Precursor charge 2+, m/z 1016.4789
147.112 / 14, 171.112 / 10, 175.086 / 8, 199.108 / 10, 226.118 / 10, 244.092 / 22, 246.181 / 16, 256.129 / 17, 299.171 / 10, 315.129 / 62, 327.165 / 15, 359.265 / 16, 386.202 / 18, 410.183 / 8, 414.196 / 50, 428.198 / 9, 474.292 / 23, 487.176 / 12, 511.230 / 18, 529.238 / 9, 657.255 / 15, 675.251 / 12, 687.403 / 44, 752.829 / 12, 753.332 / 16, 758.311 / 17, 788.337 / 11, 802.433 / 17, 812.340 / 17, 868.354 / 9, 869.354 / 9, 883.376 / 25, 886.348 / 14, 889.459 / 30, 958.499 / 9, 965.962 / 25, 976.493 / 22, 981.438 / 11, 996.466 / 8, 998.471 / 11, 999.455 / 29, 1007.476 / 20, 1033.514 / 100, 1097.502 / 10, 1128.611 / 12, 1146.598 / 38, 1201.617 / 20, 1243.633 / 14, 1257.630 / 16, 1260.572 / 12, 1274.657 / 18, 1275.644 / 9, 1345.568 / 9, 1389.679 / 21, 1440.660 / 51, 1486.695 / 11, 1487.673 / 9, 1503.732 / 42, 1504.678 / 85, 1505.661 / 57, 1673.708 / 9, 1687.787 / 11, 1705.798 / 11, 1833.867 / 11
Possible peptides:
1. TPGAW[Oxidation]NDQIGSSDGGVDLVK, 90%
Chemical formula: C86H134N24O33; Precursor mass error: -5.5 ppm; Bond coverage: 17 of 19; Protein: Outer membrane protein (PBR_0330, D8DXY1); Protein positions: 233-252
Peaks accounted for: 147.112 (y1 +K) | 246.181 (y2 +V) | 359.265 (y3 +L) | 474.292 (y4 +D) | 687.403 (y7 +GGV) | 802.433 (y8 +D) | 889.459 (y9 +S) | 976.493 (y10 +S) | 1033.514 (y11 +G) | 1146.598 (y12 +I) | 1274.657 (y13 +Q) | 1389.679 (y14 +D) | 1503.732 (y15 +N) | 1705.798 (y16 +W[Oxidation]) | 1833.867 (y18 +GA) | 965.962 (y19++ +P) | 199.108 (b2 +TP) | 256.129 (b3 +G) | 327.165 (b4 +A) | 529.238 (b5 +W[Oxidation]) | 758.311 (b7 +ND) | 999.455 (b9 +QI) | 1345.568 (b13) | 1673.708 (b17) | 1257.630 (y13-NH3) | 1486.695 (y15-NH3) | 1687.787 (y16-H2O) | 511.230 (b5-H2O) | 868.354 (b8-H2O) | 981.438 (b9-H2O) | 171.112 (a2) | 299.171 (a4) | 1007.476 (parent-H2O++) | 226.118 (int(PGA)) | 244.092 (int(DQ)) | 386.202 (int(QIGS)) | 414.196 (int(DQIG)) | 869.354 (b8-H2O isotope)

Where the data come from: Species: Segatella baroniae B14. Sample details: strain: B14; material: cells; medium: M2-B. Enzyme: trypsin. Tandem mass spectra were obtained on Q Exactive HF by means of HCD fragmentation.